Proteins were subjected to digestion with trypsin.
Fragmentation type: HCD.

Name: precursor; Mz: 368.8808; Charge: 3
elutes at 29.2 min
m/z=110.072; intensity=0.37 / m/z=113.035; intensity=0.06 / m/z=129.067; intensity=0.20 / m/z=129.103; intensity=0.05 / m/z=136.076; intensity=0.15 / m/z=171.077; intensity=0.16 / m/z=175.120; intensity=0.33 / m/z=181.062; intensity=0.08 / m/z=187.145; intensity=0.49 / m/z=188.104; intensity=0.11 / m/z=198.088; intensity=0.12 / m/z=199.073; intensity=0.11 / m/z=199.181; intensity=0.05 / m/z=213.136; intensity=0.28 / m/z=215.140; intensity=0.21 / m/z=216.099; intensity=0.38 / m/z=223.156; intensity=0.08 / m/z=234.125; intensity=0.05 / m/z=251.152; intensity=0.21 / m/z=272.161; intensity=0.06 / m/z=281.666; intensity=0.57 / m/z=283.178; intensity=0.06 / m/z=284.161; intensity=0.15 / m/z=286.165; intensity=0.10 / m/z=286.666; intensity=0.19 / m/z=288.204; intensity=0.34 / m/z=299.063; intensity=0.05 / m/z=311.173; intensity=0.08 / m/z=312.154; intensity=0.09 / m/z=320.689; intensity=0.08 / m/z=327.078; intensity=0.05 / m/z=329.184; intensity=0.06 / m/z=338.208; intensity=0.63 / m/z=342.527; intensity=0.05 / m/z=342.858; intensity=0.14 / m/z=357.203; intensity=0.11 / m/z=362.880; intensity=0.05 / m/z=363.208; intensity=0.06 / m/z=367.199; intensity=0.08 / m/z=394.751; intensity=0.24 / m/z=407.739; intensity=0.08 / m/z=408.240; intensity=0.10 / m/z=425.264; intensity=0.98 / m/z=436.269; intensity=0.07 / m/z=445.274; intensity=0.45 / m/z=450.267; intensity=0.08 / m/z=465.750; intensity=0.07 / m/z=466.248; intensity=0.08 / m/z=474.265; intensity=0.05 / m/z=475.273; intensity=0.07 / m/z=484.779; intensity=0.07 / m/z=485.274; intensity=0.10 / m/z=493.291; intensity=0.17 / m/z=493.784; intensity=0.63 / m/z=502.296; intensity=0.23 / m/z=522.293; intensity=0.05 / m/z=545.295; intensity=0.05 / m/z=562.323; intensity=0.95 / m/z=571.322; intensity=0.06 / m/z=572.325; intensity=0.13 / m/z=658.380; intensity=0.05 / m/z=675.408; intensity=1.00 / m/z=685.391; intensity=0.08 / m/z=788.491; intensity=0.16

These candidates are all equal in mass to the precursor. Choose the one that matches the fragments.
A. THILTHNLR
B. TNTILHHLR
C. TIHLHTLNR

B - TNTILHHLR.

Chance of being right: 99%
Interpreted peaks: 110.072 -> imm H, 175.120 -> y1, 187.145 -> int. TI-CO, 188.104 -> a2, 198.088 -> b2-H2O, 199.073 -> b2-NH3, 213.136 -> y3²⁺, 215.140 -> int. TI, 216.099 -> b2, 223.156 -> int. LH-CO, 251.152 -> int. LH, 281.666 -> y4²⁺, 288.204 -> y2, 311.173 -> int. NTI-H2O, 329.184 -> int. NTI, 338.208 -> y5²⁺, 362.880 -> p-H2O³⁺, 363.208 -> p-NH3³⁺, 394.751 -> y6²⁺, 408.240 -> y3-NH3, 425.264 -> y3, 436.269 -> y7-H2O²⁺, 445.274 -> y7²⁺, 493.291 -> y8-H2O²⁺, 493.784 -> y8-NH3²⁺, 502.296 -> y8²⁺, 545.295 -> y4-NH3, 562.323 -> y4, 658.380 -> y5-NH3, 675.408 -> y5, 788.491 -> y6